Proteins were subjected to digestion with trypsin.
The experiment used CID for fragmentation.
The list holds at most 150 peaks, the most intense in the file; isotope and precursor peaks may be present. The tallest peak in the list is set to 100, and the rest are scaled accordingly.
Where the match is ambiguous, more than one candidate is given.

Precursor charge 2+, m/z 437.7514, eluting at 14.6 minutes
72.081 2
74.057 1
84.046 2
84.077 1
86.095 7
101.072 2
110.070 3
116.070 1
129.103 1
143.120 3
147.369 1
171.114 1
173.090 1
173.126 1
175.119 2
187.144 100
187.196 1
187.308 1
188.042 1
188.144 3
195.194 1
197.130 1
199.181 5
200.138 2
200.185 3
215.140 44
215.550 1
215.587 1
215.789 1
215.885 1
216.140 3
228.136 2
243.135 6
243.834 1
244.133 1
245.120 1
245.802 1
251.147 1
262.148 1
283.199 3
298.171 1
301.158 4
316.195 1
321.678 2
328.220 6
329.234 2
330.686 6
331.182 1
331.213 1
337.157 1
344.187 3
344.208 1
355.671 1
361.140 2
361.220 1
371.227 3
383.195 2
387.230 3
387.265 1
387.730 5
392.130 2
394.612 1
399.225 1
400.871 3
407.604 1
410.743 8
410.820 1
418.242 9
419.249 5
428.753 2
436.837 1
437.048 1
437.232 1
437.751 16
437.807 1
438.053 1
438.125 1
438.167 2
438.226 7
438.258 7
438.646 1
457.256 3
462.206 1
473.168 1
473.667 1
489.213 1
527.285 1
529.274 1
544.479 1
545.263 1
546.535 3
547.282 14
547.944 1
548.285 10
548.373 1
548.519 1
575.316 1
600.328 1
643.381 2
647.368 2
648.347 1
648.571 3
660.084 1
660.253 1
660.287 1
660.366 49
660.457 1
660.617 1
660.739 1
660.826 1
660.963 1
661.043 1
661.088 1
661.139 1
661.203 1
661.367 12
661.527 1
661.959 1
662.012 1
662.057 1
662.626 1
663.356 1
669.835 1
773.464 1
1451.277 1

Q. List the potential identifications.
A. TLLEGVSR - 99%

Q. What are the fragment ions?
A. 72.081 (imm V); 84.046 (imm E-H2O); 86.095 (imm L/I); 175.119 (y1+); 187.144 (a2+); 197.130 (b2-H2O+); 215.140 (b2+); 243.135 (internal LE); 245.120 (y2-NH3+); 262.148 (y2+); 321.678 (y6-H2O++); 328.220 (b3+); 330.686 (y6++); 344.187 (y3-NH3+); 361.220 (y3+); 387.230 (y7++); 399.225 (internal LEGV); 418.242 (y4+); 419.249 (y4+ isotope); 428.753 (parent-H2O++); 437.751 (parent++); 529.274 (y5-H2O+); 547.282 (y5+); 548.285 (y5+ isotope); 660.366 (y6+); 773.464 (y7+)

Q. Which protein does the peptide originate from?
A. Calcium-binding tyrosine phosphorylation-regulated protein (CABYR, A0A3Q2H8I8), residues 16 to 23.

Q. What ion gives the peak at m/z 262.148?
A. m/z 262.148: y2+, the last 2 residues (SR), charge 1+.

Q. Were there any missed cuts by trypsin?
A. Missed sites: 0.

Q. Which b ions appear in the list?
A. b2 and b3.